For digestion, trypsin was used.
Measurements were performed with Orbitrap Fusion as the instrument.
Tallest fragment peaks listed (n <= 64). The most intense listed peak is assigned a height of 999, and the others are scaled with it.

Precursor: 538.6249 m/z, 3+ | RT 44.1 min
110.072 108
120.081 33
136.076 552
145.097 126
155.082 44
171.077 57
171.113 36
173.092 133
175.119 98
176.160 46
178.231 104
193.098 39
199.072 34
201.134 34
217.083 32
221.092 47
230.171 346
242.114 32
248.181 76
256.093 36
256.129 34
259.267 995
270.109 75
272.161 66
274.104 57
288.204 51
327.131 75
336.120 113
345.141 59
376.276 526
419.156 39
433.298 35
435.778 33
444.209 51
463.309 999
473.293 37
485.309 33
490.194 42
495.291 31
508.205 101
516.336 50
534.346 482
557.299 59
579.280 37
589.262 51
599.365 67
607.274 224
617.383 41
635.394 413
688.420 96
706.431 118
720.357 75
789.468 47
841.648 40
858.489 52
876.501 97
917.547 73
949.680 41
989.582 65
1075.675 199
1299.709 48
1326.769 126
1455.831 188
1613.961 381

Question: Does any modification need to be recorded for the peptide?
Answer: Yes. What should be reported: a TMT 6/10/11-plex tag on K14.

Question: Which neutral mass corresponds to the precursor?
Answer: The neutral mass is 1612.853 Da, from (m/z − 1.00728) × 3.

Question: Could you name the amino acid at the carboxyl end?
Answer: K (lysine).

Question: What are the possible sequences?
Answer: YGDTAVLSTATASK[TMT6plex] (0.99)

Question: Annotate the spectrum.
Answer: y1+ at 376.28; y2+ at 463.31; y3+ at 534.35; y4+ at 635.39; y5+ at 706.43; b2+ at 221.09; b3+ at 336.12; b5+ at 508.21; b6+ at 607.27; b7+ at 720.36; y3-H2O+ at 516.34; y4-H2O+ at 617.38; y5-H2O+ at 688.42; y6-H2O+ at 789.47; y7-H2O+ at 876.50; y8-H2O+ at 989.58; y8-H2O++ at 495.29; b4-H2O+ at 419.16; b5-H2O+ at 490.19; b6-H2O+ at 589.26; a2+ at 193.10; a6+ at 579.28; TA-CO internal at 145.10; TA-H2O internal at 155.08; AV internal at 171.11; TA internal at 173.09; DT-H2O internal at 199.07; DT internal at 217.08; GDT-H2O internal at 256.09; TAV internal at 272.16; GDT internal at 274.10; GDTA internal at 345.14; Y immonium at 136.08; cleaved tag at 230.17